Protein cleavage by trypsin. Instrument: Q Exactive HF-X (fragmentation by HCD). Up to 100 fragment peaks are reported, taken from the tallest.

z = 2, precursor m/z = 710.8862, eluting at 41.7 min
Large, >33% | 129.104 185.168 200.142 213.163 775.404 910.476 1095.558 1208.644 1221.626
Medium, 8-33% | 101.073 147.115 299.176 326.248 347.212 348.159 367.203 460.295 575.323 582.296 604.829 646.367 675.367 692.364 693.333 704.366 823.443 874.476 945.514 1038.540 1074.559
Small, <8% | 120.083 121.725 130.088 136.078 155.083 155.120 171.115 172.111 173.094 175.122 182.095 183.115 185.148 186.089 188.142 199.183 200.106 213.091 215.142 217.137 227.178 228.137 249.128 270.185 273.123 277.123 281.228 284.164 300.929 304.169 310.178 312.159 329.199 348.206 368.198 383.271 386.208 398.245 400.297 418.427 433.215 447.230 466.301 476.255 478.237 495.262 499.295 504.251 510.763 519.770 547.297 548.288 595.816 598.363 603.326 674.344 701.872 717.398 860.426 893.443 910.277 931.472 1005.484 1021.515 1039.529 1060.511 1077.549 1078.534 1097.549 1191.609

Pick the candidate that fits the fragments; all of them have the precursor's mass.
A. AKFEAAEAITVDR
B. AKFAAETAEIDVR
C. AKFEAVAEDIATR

C, i.e. AKFEAVAEDIATR.

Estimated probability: 99%
Assigned peaks: 175.122 y1+; 460.295 y4+; 575.323 y5+; 704.366 y6+; 775.404 y7+; 874.476 y8+; 945.514 y9+; 1221.626 y11+; 675.367 y12++; 200.142 b2+; 347.212 b3+; 476.255 b4+; 547.297 b5+; 646.367 b6+; 717.398 b7+; 1074.559 b10+; 183.115 b2-NH3+; 329.199 b3-H2O+; 701.872 precursor-H2O++; 348.159 int(FEA); 447.230 int(FEAV); 120.083 F immonium
Likely interfering peptide: VILGQSLQSQGYK [z=2] - 147.115 y1+; 213.163 b2+; 310.178 y2+; 326.248 b3+; 367.203 y3+; 383.271 b4+; 495.262 y4+; 582.296 y5+; 598.363 b6+; 823.443 y7+; 910.476 y8+; 1038.540 y9+; 1095.558 y10+; 1208.644 y11+